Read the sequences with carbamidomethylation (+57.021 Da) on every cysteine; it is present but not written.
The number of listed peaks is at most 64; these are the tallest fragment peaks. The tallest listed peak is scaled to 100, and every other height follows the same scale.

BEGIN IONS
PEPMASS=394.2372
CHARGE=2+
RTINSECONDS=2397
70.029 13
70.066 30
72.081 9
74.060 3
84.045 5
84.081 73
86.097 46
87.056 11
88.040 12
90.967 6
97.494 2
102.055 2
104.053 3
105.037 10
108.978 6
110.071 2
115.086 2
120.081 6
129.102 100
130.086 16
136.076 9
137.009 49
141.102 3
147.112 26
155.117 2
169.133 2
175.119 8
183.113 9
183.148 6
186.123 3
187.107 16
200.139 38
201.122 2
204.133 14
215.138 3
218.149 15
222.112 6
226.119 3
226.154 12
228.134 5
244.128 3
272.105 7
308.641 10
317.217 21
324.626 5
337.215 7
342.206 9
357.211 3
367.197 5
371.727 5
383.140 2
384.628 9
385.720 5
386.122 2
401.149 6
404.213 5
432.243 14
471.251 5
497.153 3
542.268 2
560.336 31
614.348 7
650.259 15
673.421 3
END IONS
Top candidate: NLKDLGK
Confidence in the match: secure, 99%
PTMs: none
Elemental formula: C34H62N10O11
Theoretical neutral mass: 786.4600 Da
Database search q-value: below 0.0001
Precursor neutral mass: 786.460 Da
Annotated peaks: K-NH3 immonium (84.081) | L/I immonium (86.097) | a1 (87.056) | D immonium (88.040) | y1-H2O (129.102) | y1-NH3 (130.086) | y1 (147.112) | y2-H2O (186.123) | y2-NH3 (187.107) | a2 (200.139) | y2 (204.133) | b2 (228.134) | y3 (317.217) | y6(2+) (337.215) | LKD internal (357.211) | parent-NH3(2+) (385.720) | y4 (432.243) | b4 (471.251) | y5 (560.336) | y6 (673.421)

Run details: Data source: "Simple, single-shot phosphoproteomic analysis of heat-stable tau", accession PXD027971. The study covers Macaca mulatta and Rattus norvegicus. The sample: material: dorsolateral prefrontal cortex; time: 7 years of age; age group: young; extract: heat-stable fraction, total lysate (unenriched). Protein cleavage by trypsin. Instrument for these spectra: Q Exactive.